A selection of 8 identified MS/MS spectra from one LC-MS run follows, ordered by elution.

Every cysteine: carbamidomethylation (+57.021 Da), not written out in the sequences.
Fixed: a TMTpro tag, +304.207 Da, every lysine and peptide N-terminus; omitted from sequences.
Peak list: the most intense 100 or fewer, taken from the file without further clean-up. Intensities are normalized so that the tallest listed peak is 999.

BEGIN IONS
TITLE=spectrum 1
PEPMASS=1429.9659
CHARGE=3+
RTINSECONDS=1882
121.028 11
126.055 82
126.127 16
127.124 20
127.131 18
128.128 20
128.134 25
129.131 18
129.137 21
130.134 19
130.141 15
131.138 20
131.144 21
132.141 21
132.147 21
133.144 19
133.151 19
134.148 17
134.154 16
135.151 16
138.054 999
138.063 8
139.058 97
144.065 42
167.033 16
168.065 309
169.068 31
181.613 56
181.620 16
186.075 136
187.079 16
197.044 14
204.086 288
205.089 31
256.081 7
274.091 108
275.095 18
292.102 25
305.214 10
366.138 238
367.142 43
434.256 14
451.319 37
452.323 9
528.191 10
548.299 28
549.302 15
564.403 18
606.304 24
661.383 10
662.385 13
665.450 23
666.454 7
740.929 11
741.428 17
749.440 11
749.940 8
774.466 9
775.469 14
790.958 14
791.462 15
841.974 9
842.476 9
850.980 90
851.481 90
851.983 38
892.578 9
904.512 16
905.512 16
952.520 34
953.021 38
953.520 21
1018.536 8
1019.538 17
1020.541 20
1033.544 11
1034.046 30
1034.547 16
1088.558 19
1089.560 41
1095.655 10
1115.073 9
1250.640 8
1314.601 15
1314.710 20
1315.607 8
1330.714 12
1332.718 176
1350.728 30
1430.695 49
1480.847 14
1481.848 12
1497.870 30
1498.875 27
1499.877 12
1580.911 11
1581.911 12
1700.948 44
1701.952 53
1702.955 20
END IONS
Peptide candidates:
- EGDNITLK, glycosylated (about 2790 Da of glycan, composition uncertain) 90%
Observed mass: 4286.876 Da
Identified fragments:
y1	451.32
y2	564.40
y3	665.45
b1	434.26
b3	606.30
oxonium HexNAc fragment	138.05
oxonium HexNAc fragment	144.07
oxonium HexNAc-2H2O	168.07
oxonium HexNAc-H2O	186.08
oxonium HexNAc	204.09
oxonium NeuAc-H2O	274.09
oxonium NeuAc	292.10
oxonium HexHexNAc	366.14
Y0^2	749.44
Y1^2	850.98
Y2^2	952.52
Y3^2	1033.54
Y0	1497.87
Y1	1700.95
tag ion	305.21
reporter	126.13
reporter	127.12
reporter	127.13
reporter	128.13
reporter	128.13
reporter	129.13
reporter	129.14
reporter	130.13
reporter	130.14
reporter	131.14
reporter	131.14
reporter	132.14
reporter	132.15
reporter	133.14
reporter	133.15
reporter	134.15
reporter	134.15
reporter	135.15
oxonium HexNAc fragment 13C	139.06
oxonium HexNAc-2H2O 13C	169.07
oxonium HexNAc-H2O 13C	187.08
oxonium HexNAc 13C	205.09
oxonium NeuAc-H2O 13C	275.10
oxonium HexHexNAc 13C	367.14
y1 13C	452.32
y3 13C	666.45
Y0^2 13C	749.94
Y1^2 13C	851.48
Y1^2 13C2	851.98
Y2^2 13C	953.02
Y2^2 13C2	953.52
Y0 13C	1498.88
Y0 13C2	1499.88
Y1 13C	1701.95
Y1 13C2	1702.96

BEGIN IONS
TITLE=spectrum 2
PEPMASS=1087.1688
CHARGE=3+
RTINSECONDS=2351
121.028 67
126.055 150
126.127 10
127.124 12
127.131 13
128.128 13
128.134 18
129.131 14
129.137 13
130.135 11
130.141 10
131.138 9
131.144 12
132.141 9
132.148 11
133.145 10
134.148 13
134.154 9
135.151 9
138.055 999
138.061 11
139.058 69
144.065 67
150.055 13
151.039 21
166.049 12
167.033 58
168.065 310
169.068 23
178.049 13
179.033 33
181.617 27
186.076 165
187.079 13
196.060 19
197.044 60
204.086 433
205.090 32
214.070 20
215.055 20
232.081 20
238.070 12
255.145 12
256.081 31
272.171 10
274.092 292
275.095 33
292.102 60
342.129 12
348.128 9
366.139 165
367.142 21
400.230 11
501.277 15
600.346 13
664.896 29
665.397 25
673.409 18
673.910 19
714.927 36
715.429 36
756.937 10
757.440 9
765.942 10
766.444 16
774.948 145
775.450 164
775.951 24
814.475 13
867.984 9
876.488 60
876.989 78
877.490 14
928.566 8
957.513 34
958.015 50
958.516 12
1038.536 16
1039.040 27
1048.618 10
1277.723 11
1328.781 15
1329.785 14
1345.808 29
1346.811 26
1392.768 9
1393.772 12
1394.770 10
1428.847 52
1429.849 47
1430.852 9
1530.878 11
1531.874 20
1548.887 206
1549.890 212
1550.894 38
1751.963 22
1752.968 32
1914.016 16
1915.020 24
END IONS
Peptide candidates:
- N(HexNAc4Hex5NeuAc1)ITIVTGAPR 90%
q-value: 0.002; Protein match: Integrin alpha-3 (ITGA3, P26006); Protein positions: 265-274; Observed mass: 3258.485 Da
Identified fragments:
y4	400.23
y5	501.28
y6	600.35
y8	814.48
y2-NH3	255.15
oxonium HexNAc fragment	138.06
oxonium HexNAc fragment	144.07
oxonium HexNAc-2H2O	168.07
oxonium HexNAc-H2O	186.08
oxonium HexNAc	204.09
oxonium NeuAc-H2O	274.09
oxonium NeuAc	292.10
oxonium HexHexNAc	366.14
Y0^2	673.41
Y1^2	774.95
Y2^2	876.49
Y3^2	957.51
Y4^2	1038.54
Y0	1345.81
Y1	1548.89
Y2	1751.96
Y3	1914.02
reporter	126.13
reporter	127.12
reporter	127.13
reporter	128.13
reporter	128.13
reporter	129.13
reporter	129.14
reporter	130.14
reporter	130.14
reporter	131.14
reporter	131.14
reporter	132.14
reporter	132.15
reporter	133.15
reporter	134.15
reporter	134.15
reporter	135.15
oxonium HexNAc fragment 13C	139.06
oxonium HexNAc-2H2O 13C	169.07
oxonium HexNAc-H2O 13C	187.08
oxonium HexNAc 13C	205.09
oxonium NeuAc-H2O 13C	275.10
oxonium HexHexNAc 13C	367.14
Y0^2 13C	673.91
Y1^2 13C	775.45
Y1^2 13C2	775.95
Y2^2 13C	876.99
Y2^2 13C2	877.49
Y3^2 13C	958.02
Y3^2 13C2	958.52
Y4^2 13C	1039.04
Y0 13C	1346.81
Y1 13C	1549.89
Y1 13C2	1550.89
Y2 13C	1752.97
Y3 13C	1915.02

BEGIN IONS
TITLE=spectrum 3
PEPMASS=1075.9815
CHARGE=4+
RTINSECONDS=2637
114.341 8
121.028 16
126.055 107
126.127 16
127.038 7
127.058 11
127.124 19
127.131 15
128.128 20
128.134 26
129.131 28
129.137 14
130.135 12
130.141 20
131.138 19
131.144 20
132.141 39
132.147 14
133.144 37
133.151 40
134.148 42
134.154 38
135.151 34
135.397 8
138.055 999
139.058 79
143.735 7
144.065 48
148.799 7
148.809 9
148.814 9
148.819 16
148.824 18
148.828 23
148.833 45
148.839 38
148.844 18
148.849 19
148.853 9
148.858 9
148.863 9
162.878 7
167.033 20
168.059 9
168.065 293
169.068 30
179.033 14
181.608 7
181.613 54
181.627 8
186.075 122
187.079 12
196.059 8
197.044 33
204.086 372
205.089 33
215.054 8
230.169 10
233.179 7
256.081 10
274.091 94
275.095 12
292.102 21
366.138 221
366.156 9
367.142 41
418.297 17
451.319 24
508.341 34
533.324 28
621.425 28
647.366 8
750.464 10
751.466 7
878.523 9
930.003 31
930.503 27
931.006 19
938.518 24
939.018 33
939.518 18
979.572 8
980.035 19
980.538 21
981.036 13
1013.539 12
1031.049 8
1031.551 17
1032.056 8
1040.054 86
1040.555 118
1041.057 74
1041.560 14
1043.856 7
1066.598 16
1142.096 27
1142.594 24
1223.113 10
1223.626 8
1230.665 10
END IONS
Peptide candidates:
- LDNYSTQELGK with an N-glycan of about 2425 Da, composition not settled 90%
Observed mass: 4299.897 Da
Identified fragments:
y1	451.32
y2	508.34
y3	621.43
y4	750.46
y7	1066.60
b1	418.30
b2	533.32
oxonium HexNAc fragment	138.06
oxonium HexNAc fragment	144.07
oxonium HexNAc-2H2O	168.07
oxonium HexNAc-H2O	186.08
oxonium HexNAc	204.09
oxonium NeuAc-H2O	274.09
oxonium NeuAc	292.10
oxonium HexHexNAc	366.14
Y0^2	938.52
Y1^2	1040.05
reporter	126.13
reporter	127.12
reporter	127.13
reporter	128.13
reporter	128.13
reporter	129.13
reporter	129.14
reporter	130.14
reporter	130.14
reporter	131.14
reporter	131.14
reporter	132.14
reporter	132.15
reporter	133.14
reporter	133.15
reporter	134.15
reporter	134.15
reporter	135.15
oxonium HexNAc fragment 13C	139.06
oxonium HexNAc-2H2O 13C	169.07
oxonium HexNAc-H2O 13C	187.08
oxonium HexNAc 13C	205.09
oxonium NeuAc-H2O 13C	275.10
oxonium HexHexNAc 13C	367.14
y4 13C	751.47
Y0^2 13C	939.02
Y0^2 13C2	939.52
Y1^2 13C	1040.56
Y1^2 13C2	1041.06
Y1^2 13C3	1041.56

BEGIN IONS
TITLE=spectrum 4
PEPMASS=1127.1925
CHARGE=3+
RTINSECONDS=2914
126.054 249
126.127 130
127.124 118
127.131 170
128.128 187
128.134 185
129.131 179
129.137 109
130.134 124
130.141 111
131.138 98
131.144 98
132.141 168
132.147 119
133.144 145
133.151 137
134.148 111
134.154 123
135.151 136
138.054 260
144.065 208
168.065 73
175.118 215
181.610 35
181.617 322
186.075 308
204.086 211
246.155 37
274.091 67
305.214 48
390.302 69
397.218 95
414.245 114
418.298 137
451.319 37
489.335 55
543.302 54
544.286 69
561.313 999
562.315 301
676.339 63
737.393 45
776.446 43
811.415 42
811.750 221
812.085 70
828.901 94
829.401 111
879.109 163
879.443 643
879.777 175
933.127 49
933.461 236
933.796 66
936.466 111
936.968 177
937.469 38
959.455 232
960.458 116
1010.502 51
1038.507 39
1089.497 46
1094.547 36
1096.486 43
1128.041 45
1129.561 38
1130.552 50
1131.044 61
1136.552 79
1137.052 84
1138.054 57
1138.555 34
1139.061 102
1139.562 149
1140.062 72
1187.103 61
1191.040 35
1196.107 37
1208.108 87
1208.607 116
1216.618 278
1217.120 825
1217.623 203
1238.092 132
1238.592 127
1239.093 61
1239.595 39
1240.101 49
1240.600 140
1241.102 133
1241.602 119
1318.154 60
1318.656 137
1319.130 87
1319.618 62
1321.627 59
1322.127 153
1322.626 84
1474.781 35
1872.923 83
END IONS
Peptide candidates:
- LAGTESPVREEPGEDFPAAR plus O-linked sugar of composition HexNAc1Hex1NeuAc2 (+947.323 Da), site not determined 90%
Observed mass: 3378.556 Da
Identified fragments:
y1	175.12
y2	246.16
y4	414.25
y5	561.31
y6	676.34
y9	959.46
y15^2	828.90
b1	418.30
b2	489.34
b5	776.45
b11^2	737.39
b15^2	936.47
b19^2	1129.56
y4-NH3	397.22
y5-NH3	544.29
a1	390.30
oxonium HexNAc fragment	138.05
oxonium HexNAc fragment	144.07
oxonium HexNAc-2H2O	168.07
oxonium HexNAc-H2O	186.08
oxonium HexNAc	204.09
oxonium NeuAc-H2O	274.09
Y0^3	811.42
Y1^3	879.11
Y0^2	1216.62
Y1^2	1318.15
tag ion	305.21
reporter	126.13
reporter	127.12
reporter	127.13
reporter	128.13
reporter	128.13
reporter	129.13
reporter	129.14
reporter	130.13
reporter	130.14
reporter	131.14
reporter	131.14
reporter	132.14
reporter	132.15
reporter	133.14
reporter	133.15
reporter	134.15
reporter	134.15
reporter	135.15
y5 13C	562.32
y15^2 13C	829.40
b15^2 13C	936.97
b15^2 13C2	937.47
y9 13C	960.46
Y1^2 13C	1318.66

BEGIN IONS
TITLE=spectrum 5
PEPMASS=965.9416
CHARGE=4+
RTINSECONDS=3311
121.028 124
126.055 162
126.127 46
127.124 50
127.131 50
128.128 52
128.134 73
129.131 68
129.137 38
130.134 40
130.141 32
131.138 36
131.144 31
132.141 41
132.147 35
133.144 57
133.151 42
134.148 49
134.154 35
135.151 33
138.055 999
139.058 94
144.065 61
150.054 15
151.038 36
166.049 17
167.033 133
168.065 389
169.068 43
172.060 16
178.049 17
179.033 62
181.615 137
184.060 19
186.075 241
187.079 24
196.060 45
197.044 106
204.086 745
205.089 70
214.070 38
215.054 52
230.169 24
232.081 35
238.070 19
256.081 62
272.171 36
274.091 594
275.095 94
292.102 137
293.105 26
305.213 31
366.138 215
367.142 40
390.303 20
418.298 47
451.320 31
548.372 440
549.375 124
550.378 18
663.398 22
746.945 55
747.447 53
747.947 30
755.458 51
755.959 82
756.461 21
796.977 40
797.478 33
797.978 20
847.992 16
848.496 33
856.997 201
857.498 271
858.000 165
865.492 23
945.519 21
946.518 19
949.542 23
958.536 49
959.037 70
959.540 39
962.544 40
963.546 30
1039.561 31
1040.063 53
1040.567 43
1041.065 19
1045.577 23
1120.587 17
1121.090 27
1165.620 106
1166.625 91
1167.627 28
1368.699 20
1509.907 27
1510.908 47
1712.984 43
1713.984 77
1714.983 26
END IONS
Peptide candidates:
- LN(HexNAc4Hex5Fuc1NeuAc2)LTTDPK 90%
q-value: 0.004; Protein match: Golgi apparatus protein 1 (GLG1, Q92896); Protein positions: 164-171; Observed mass: 3859.737 Da
Identified fragments:
y1	451.32
y2	548.37
y3	663.40
y5	865.49
b1	418.30
b6	962.54
b6-NH3	945.52
a1	390.30
oxonium HexNAc fragment	138.06
oxonium HexNAc fragment	144.07
oxonium HexNAc-2H2O	168.07
oxonium HexNAc-H2O	186.08
oxonium HexNAc	204.09
oxonium NeuAc-H2O	274.09
oxonium NeuAc	292.10
oxonium HexHexNAc	366.14
Y0^2	755.46
Y1^2	857.00
Y2^2	958.54
Y3^2	1039.56
Y4^2	1120.59
Y0	1509.91
Y1	1712.98
tag ion	305.21
reporter	126.13
reporter	127.12
reporter	127.13
reporter	128.13
reporter	128.13
reporter	129.13
reporter	129.14
reporter	130.13
reporter	130.14
reporter	131.14
reporter	131.14
reporter	132.14
reporter	132.15
reporter	133.14
reporter	133.15
reporter	134.15
reporter	134.15
reporter	135.15
oxonium HexNAc fragment 13C	139.06
oxonium HexNAc-2H2O 13C	169.07
oxonium HexNAc-H2O 13C	187.08
oxonium HexNAc 13C	205.09
oxonium NeuAc-H2O 13C	275.10
oxonium NeuAc 13C	293.11
oxonium HexHexNAc 13C	367.14
y2 13C	549.38
y2 13C2	550.38
Y0^2 13C	755.96
Y0^2 13C2	756.46
Y1^2 13C	857.50
Y1^2 13C2	858.00
b6-NH3 13C	946.52
Y2^2 13C	959.04
Y2^2 13C2	959.54
b6 13C	963.55
Y3^2 13C	1040.06
Y3^2 13C2	1040.57
Y3^2 13C3	1041.07
Y4^2 13C	1121.09
Y0 13C	1510.91
Y1 13C	1713.98
Y1 13C2	1714.98

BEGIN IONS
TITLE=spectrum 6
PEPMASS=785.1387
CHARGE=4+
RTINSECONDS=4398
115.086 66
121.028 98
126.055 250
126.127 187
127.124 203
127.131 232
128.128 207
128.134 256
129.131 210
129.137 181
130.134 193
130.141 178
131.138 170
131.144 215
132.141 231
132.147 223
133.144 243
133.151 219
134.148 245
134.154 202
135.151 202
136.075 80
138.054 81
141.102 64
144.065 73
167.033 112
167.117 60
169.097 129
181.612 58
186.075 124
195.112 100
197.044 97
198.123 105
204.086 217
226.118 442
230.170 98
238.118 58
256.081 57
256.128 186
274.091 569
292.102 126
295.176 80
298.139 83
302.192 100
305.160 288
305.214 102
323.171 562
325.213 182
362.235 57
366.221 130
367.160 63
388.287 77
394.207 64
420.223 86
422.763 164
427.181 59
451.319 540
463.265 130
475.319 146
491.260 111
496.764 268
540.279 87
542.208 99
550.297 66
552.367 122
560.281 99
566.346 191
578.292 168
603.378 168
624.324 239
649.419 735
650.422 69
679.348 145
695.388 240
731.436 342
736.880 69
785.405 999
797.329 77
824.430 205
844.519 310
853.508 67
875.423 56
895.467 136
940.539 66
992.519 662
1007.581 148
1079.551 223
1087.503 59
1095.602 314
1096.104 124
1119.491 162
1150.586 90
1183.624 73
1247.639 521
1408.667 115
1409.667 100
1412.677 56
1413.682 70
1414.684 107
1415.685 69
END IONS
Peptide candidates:
- GIQQLYGGESGFPTK, carrying O-linked sugar of composition HexNAc1Hex1NeuAc2 (+947.323 Da) at an undetermined site 90%
Observed mass: 3136.526 Da
Identified fragments:
y1	451.32
y2	552.37
y3	649.42
y3^2	325.21
y5	853.51
y6	940.54
y9	1183.62
b1	362.24
b2	475.32
b3	603.38
b4	731.44
b5	844.52
b6	1007.58
oxonium HexNAc fragment	138.05
oxonium HexNAc fragment	144.07
oxonium HexNAc-H2O	186.08
oxonium HexNAc	204.09
oxonium NeuAc-H2O	274.09
oxonium NeuAc	292.10
Y0^2	1095.60
imm. Y	136.08
tag ion	305.21
reporter	126.13
reporter	127.12
reporter	127.13
reporter	128.13
reporter	128.13
reporter	129.13
reporter	129.14
reporter	130.13
reporter	130.14
reporter	131.14
reporter	131.14
reporter	132.14
reporter	132.15
reporter	133.14
reporter	133.15
reporter	134.15
reporter	134.15
reporter	135.15
y3 13C	650.42
Y0^2 13C	1096.10

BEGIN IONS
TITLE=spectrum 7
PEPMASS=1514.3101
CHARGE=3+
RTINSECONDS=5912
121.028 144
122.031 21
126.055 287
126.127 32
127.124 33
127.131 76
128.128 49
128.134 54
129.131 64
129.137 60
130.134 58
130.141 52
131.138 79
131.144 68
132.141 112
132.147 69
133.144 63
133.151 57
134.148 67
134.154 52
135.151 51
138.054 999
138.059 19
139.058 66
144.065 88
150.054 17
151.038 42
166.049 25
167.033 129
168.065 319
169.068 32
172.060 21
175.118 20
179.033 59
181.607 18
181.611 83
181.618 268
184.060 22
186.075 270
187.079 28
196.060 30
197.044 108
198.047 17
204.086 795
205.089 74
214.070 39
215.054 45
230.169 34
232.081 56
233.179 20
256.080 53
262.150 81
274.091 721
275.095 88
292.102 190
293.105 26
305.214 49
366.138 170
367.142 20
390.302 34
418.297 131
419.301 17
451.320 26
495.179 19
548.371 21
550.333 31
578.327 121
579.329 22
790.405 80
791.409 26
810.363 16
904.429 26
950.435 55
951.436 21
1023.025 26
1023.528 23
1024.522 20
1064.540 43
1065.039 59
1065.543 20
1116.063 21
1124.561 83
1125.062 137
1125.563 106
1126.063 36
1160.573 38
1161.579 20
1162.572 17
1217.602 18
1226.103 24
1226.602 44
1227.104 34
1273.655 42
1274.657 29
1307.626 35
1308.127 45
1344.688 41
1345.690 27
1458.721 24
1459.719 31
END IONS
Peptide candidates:
- LCPDCPLLAPLN(HexNAc4Hex5NeuAc3)DSR 90%
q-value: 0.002; Protein match: Alpha-2-HS-glycoprotein (AHSG, P12763); Protein positions: 145-159; Observed mass: 4539.908 Da
Identified fragments:
y1	175.12
y2	262.15
b1	418.30
b2	578.33
b4	790.41
b5	950.44
b7	1160.57
b8	1273.66
b9	1344.69
a1	390.30
a2	550.33
oxonium HexNAc fragment	138.05
oxonium HexNAc fragment	144.07
oxonium HexNAc-2H2O	168.07
oxonium HexNAc-H2O	186.08
oxonium HexNAc	204.09
oxonium NeuAc-H2O	274.09
oxonium NeuAc	292.10
oxonium HexHexNAc	366.14
Y0^2	1023.03
Y1^2	1124.56
Y2^2	1226.10
tag ion	305.21
reporter	126.13
reporter	127.12
reporter	127.13
reporter	128.13
reporter	128.13
reporter	129.13
reporter	129.14
reporter	130.13
reporter	130.14
reporter	131.14
reporter	131.14
reporter	132.14
reporter	132.15
reporter	133.14
reporter	133.15
reporter	134.15
reporter	134.15
reporter	135.15
oxonium HexNAc fragment 13C	139.06
oxonium HexNAc-2H2O 13C	169.07
oxonium HexNAc-H2O 13C	187.08
oxonium HexNAc 13C	205.09
oxonium NeuAc-H2O 13C	275.10
oxonium NeuAc 13C	293.11
oxonium HexHexNAc 13C	367.14
b1 13C	419.30
b2 13C	579.33
b4 13C	791.41
b5 13C	951.44
Y0^2 13C	1023.53
Y1^2 13C	1125.06
Y1^2 13C2	1125.56
Y1^2 13C3	1126.06
b7 13C	1161.58
Y2^2 13C	1226.60
Y2^2 13C2	1227.10
b8 13C	1274.66
b9 13C	1345.69

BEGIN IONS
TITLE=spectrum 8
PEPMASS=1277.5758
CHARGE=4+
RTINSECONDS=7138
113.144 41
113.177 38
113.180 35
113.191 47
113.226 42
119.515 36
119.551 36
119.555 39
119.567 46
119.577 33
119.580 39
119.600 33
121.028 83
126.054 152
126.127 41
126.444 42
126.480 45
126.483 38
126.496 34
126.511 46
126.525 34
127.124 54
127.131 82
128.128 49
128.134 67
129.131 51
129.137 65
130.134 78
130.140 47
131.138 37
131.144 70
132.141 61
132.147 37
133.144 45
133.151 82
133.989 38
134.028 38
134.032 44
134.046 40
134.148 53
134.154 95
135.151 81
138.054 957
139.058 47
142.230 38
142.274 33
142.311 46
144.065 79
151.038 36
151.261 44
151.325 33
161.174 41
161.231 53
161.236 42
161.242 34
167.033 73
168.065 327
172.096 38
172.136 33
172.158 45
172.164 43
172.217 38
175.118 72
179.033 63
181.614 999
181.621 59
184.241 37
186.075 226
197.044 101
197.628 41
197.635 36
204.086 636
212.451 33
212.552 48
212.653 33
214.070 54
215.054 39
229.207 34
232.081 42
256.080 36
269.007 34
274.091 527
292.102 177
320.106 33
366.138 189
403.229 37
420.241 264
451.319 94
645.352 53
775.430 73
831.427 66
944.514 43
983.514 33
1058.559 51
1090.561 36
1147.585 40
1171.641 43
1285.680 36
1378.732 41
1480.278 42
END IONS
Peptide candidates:
- DPAGWLNINPINGTVDTTAVLDR plus an N-glycan near 2351 Da; its composition is open 90%
Observed mass: 5106.274 Da
Identified fragments:
y1	175.12
y3	403.23
y7	775.43
y10	1090.56
y11	1147.59
b1	420.24
b4	645.35
b5	831.43
b6	944.51
b7	1058.56
b8	1171.64
b9	1285.68
oxonium HexNAc fragment	138.05
oxonium HexNAc fragment	144.07
oxonium HexNAc-2H2O	168.07
oxonium HexNAc-H2O	186.08
oxonium HexNAc	204.09
oxonium HexHexNAc	366.14
Y0^2	1378.73
Y1^2	1480.28
reporter	126.13
reporter	127.12
reporter	127.13
reporter	128.13
reporter	128.13
reporter	129.13
reporter	129.14
reporter	130.13
reporter	130.14
reporter	131.14
reporter	131.14
reporter	132.14
reporter	132.15
reporter	133.14
reporter	133.15
reporter	134.15
reporter	134.15
reporter	135.15
oxonium HexNAc fragment 13C	139.06

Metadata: Organism(s): Homo sapiens. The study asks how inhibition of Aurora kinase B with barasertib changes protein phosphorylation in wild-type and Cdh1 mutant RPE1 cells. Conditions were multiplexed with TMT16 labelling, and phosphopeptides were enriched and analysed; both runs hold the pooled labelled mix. The sample: strain: RPE1; material: cells; tmt mix: wild type and Cdh1 mutant, barasertib and untreated. The protease used was trypsin. Acquisition details: instrument Orbitrap Eclipse, fragmentation HCD.